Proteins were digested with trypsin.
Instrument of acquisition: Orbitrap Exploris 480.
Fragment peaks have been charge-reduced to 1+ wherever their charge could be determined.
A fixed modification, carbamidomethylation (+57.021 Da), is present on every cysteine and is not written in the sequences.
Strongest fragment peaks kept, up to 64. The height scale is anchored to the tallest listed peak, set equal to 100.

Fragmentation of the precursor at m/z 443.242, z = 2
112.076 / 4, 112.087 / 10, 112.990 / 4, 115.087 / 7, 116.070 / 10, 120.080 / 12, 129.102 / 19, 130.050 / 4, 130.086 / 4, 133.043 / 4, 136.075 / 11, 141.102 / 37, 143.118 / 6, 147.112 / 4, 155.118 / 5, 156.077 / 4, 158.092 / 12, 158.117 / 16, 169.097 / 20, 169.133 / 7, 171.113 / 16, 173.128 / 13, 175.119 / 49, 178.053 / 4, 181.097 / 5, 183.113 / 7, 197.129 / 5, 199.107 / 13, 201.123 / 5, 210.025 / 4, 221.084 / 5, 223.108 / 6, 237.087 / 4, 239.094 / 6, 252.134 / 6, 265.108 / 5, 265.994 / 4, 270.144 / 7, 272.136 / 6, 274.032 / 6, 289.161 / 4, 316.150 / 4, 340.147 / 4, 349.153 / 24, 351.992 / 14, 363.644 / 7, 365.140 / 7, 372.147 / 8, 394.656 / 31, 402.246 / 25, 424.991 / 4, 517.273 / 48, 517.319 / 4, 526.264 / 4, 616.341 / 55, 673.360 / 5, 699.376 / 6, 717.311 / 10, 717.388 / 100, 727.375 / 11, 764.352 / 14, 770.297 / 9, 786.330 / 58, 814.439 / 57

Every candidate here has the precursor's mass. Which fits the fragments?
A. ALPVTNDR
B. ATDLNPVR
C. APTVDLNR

Which one? C, APTVDLNR. Matching b and y ions: 2 for A, 2 for B and 9 for C.

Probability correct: 0.99
Explained peaks: 175.12 y1; 289.16 y2; 402.25 y3; 517.27 y4; 616.34 y5; 717.39 y6; 814.44 y7; 169.10 b2; 270.14 b3; 158.09 y1-NH3; 272.14 y2-NH3; 699.38 y6-H2O; 252.13 b3-H2O; 141.10 a2; 171.11 internal PT-CO; 173.13 internal TV-CO; 181.10 internal PT-H2O; 183.11 internal TV-H2O; 199.11 internal PT; 201.12 internal TV; 316.15 internal TVD; 112.09 imm R-NH3